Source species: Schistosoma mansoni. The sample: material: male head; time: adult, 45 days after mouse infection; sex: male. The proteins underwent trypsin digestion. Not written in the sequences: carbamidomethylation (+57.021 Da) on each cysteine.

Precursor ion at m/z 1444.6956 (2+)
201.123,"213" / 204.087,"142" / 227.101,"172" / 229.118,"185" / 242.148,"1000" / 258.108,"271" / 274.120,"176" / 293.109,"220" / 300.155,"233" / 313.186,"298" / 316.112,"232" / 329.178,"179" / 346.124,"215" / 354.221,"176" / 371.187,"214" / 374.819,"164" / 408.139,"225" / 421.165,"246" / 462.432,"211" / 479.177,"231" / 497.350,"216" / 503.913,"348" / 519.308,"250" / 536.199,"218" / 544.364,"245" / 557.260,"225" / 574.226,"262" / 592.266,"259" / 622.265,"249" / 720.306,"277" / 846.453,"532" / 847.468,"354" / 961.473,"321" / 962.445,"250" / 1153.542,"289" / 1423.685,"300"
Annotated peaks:
- b2, 242.148
- int(DAL), 300.155
- int(EDA), 316.112
- int(DTE), 346.124
- int(YED), 408.139
- int(YEDA), 479.177
- int(QYED), 536.199
- b6, 720.306
- y7, 846.453
- y8, 961.473
Peptide call: IQYEDALAASTTAMSNFLDTEVEQIK
P(correct): 60%
Precursor neutral mass: 2887.377 Da